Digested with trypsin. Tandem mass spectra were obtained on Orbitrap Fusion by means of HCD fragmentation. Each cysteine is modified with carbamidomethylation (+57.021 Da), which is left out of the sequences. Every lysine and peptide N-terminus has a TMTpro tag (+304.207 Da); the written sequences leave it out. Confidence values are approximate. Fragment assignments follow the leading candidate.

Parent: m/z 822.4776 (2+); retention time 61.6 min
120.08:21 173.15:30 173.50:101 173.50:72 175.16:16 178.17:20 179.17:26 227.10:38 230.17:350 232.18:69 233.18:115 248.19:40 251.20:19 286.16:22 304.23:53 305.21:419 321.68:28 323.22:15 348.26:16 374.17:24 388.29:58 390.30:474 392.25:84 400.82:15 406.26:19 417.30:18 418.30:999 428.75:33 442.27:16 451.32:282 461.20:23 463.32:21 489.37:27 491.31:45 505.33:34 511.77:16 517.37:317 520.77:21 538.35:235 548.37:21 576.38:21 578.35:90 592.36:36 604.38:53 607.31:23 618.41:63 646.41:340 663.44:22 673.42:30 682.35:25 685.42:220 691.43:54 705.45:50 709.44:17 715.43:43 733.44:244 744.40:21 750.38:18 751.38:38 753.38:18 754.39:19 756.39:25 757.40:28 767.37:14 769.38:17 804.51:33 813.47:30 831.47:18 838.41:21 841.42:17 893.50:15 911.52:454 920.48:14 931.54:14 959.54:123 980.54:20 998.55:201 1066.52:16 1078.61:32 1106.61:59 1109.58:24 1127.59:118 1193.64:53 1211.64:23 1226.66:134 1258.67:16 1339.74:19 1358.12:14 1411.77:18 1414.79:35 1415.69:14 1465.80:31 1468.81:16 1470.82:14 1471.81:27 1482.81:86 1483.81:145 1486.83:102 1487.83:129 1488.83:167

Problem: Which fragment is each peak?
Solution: 120.08 (immonium F), 227.10 (int(PE)), 305.21 (whole tag), 374.17 (int(PEF)), 390.30 (a1), 418.30 (b1), 451.32 (y1), 461.20 (int(SPEF)), 489.37 (a2), 517.37 (b2), 538.35 (y2), 618.41 (a3), 646.41 (b3), 685.42 (y3), 705.45 (a4), 715.43 (b4-H2O), 733.44 (b4), 813.47 (parent-H2O++), 893.50 (y5-H2O), 911.52 (y5), 931.54 (a6), 959.54 (b6), 980.54 (y6-H2O), 998.55 (y6), 1078.61 (a7), 1106.61 (b7), 1109.58 (y7-H2O), 1127.59 (y7), 1193.64 (b8), 1226.66 (y8)

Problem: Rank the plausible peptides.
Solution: IVESPEFSK
Assignment confidence: very high, 99%

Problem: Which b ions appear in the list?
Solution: b1, b2, b3, b4, b6, b7 and b8.

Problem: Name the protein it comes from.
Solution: SEC23-interacting protein (Sec23ip, A6IA18), residues 928 to 936.

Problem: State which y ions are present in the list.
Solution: y1, y2, y3, y5, y6, y7 and y8.